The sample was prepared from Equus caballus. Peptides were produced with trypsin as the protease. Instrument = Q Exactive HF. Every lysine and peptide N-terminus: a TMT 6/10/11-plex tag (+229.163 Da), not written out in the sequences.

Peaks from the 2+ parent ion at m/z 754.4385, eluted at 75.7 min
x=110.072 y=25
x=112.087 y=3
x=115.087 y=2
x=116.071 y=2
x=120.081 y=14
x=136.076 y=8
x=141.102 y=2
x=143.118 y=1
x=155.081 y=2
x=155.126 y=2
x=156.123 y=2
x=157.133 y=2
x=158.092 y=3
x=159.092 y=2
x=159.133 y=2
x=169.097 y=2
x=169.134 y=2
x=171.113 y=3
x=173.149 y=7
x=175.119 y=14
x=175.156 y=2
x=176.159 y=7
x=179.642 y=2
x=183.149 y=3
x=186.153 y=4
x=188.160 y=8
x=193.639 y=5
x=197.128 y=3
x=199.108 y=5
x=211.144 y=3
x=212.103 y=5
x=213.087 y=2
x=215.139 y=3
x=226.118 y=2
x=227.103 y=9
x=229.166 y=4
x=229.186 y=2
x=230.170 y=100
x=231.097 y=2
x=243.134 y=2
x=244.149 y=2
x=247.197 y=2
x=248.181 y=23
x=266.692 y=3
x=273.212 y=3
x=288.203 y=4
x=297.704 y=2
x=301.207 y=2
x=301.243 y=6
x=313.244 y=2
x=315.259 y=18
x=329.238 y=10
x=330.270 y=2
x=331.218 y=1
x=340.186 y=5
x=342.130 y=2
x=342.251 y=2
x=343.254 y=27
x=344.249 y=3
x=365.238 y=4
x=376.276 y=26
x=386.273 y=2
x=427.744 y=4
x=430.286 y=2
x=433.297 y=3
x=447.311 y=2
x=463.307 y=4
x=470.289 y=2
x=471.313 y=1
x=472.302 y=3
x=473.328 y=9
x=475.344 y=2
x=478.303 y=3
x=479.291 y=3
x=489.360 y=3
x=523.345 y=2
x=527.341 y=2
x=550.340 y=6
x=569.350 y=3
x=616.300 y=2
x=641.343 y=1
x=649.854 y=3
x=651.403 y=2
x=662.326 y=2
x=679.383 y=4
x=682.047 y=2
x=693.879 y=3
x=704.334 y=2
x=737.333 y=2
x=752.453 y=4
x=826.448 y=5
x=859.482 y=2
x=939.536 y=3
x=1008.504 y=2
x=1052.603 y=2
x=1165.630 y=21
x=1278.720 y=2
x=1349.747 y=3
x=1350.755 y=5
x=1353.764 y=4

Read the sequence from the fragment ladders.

The precursor is at m/z 754.4385, its charge is 2+, and its neutral mass is 1506.862 Da.

y ions in order from the C-terminus, measured from water plus a proton (19.018):
y1 376.276: +357.258 = K(+229.16)
y2 463.307: +87.031 = S
y3 550.340: +87.033 = S
y4 679.383: +129.043 = E
y5 826.448: +147.065 = F
y6 939.536: +113.088 = L/I
y8 1165.630: +226.094 = a mass that would fit E + P
Gap from the last y ion to MH+: 342.24 = L/I with the terminal +229.16

b ions read from the N-terminal end; the starting point is a proton (1.007):
b1 343.254: +342.247 = L/I with the terminal +229.16
b3 569.350: +226.096 = a mass that would fit E + P

From these steps alone: L<226.096>LFESSK. I and L are not distinguished.

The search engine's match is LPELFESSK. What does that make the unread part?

226.096 = PE (calculated 226.095)
Whole peptide: calculated 1506.870 Da, measured 1506.862.

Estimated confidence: 99%
Fragment matches: 120.081 [Imm-F]; 230.170 [tag ion]; 315.259 [a1]; 340.186 [internal PEL]; 343.254 [b1]; 376.276 [y1]; 463.307 [y2]; 550.340 [y3]; 569.350 [b3]; 616.300 [internal PELFE]; 679.383 [y4]; 826.448 [y5]; 939.536 [y6]; 1165.630 [y8]